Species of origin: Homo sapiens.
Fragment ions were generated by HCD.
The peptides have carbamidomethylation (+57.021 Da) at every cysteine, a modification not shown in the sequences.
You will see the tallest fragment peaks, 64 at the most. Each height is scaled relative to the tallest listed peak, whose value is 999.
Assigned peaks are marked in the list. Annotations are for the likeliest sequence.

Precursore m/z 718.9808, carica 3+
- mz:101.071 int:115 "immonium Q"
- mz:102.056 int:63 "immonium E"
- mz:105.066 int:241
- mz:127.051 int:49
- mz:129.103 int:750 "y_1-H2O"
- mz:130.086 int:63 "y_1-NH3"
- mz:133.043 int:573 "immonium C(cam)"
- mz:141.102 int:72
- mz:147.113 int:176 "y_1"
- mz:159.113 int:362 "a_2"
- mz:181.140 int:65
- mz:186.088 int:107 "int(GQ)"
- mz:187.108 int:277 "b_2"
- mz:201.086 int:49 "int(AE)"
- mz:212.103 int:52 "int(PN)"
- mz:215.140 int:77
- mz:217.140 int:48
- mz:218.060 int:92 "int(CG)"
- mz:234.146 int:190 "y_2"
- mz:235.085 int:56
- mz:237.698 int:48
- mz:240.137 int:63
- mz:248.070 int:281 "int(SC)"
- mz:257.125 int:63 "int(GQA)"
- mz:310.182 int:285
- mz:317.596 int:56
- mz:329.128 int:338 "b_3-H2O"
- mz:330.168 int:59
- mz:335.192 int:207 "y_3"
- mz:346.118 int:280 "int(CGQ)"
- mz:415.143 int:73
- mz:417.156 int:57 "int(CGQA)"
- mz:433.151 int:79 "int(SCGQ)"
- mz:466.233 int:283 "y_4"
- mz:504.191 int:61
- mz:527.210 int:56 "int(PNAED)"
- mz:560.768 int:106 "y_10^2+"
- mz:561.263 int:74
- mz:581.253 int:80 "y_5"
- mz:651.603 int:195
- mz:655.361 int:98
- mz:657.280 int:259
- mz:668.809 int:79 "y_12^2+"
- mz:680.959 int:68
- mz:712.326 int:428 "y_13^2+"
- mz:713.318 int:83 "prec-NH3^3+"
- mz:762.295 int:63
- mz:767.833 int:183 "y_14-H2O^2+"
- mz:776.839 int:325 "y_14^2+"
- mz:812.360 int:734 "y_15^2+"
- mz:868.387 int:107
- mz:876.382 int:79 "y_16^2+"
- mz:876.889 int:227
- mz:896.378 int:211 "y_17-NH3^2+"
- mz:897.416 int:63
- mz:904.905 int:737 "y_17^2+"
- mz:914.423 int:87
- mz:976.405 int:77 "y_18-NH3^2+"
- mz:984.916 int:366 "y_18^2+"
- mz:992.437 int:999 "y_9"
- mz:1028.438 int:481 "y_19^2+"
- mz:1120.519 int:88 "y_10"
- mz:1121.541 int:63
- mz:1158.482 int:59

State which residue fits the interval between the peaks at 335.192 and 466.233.
Between the peaks lies a gap of 131.041, matching methionine (M), for which the residue mass is 131.040.

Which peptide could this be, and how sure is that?
1. VSCGQAESSEKPNAEDMTSK | 99%

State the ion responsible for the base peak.
The peak at m/z 992.437 belongs to y_9, i.e. the last 9 residues (PNAEDMTSK), charge 1+.

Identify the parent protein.
Protein arginine N-methyltransferase 1 (PRMT1, Q99873), residues 31 to 50.